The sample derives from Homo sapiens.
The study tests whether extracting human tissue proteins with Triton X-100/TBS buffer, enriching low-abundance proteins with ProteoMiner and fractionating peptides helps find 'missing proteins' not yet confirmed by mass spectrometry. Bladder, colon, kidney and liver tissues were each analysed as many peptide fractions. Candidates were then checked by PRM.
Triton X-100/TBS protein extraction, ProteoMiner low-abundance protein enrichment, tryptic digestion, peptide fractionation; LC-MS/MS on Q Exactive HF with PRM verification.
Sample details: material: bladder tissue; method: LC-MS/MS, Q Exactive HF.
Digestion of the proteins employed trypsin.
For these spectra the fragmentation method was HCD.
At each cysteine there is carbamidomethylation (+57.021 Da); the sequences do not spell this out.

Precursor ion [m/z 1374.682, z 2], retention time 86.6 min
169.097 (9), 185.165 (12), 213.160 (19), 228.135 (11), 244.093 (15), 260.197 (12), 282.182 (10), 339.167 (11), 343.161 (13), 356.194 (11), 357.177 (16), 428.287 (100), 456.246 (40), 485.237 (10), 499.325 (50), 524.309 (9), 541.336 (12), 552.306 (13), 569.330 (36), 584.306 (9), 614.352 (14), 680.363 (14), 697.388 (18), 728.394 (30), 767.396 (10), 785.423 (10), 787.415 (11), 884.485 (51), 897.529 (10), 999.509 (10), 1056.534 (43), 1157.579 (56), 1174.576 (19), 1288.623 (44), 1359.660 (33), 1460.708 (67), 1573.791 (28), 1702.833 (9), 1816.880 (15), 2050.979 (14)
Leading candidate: IVENLQSFNEITAMTGDGVNDAPALK via the M+1 peak
Posterior probability: 0.90
Other possibilities: n/a
Monoisotopic mass: 2746.3484 Da; Intensity explained: 95%; From protein: Sarcoplasmic/endoplasmic reticulum calcium ATPase 3 (ATP2A3, Q93084); Precursor neutral mass: 2747.349 Da (M+1 peak); Order not shown by the fragments: I1-V2, E3-N4, S7-F8, G18-V19, P23-A24, L25-K26
Annotated peaks:
428.287 y4
1460.708 y15
1157.579 y12
884.485 y9
499.325 y5
1288.623 y13
1056.534 y11
456.246 b4
569.330 b5
1359.660 y14
728.394 y7
1573.791 y16
1174.576 b10
213.160 b2
697.388 b6
357.177 int(ENL)
244.093 int(EN)
1816.880 y18
680.363 b6-NH3
614.352 y6
2050.979 y20
552.306 b5-NH3
343.161 int(VEN)
185.165 a2
260.197 y2
541.336 a5
356.194 int(NLQ)
228.135 int(NL)
339.167 int(ENL-H2O)
485.237 int(ENLQ)
999.509 y10
767.396 b7-NH3
282.182 int(PAL)
169.097 int(AP)
1702.833 y17